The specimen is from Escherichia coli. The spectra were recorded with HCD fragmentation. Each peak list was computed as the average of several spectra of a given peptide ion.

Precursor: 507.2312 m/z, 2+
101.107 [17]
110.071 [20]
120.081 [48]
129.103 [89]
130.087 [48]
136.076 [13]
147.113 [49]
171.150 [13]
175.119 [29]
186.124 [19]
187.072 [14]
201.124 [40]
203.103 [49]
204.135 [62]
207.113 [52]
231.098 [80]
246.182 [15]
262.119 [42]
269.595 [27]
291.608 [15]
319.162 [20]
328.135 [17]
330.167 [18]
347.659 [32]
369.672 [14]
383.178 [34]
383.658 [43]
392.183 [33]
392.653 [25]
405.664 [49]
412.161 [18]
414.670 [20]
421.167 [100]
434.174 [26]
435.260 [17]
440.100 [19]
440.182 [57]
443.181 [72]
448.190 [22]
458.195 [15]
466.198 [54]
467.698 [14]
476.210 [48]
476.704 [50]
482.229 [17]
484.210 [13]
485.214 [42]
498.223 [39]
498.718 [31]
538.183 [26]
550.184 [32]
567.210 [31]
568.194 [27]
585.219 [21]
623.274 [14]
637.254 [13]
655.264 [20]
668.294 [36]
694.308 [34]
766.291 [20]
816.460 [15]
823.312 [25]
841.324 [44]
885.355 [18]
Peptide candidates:
- TEVVDIDGK + a potassium ion in place of a proton (+37.956 Da) (site open), 99%
Protein match: Flagellin (fliC, P04949)
Annotation: y1 +K 147.113; y2 +G 204.135; y3 +D 319.162; y7²⁺ 392.183; b2 +TE 231.098; b3 +V 330.167; y1-H2O 129.103; y1-NH3 130.087; y2-H2O 186.124; y7-H2O²⁺ 383.178; a2 203.103; prec-H2O²⁺ 498.223; prec-NH3²⁺ 498.718; Imm-K 101.107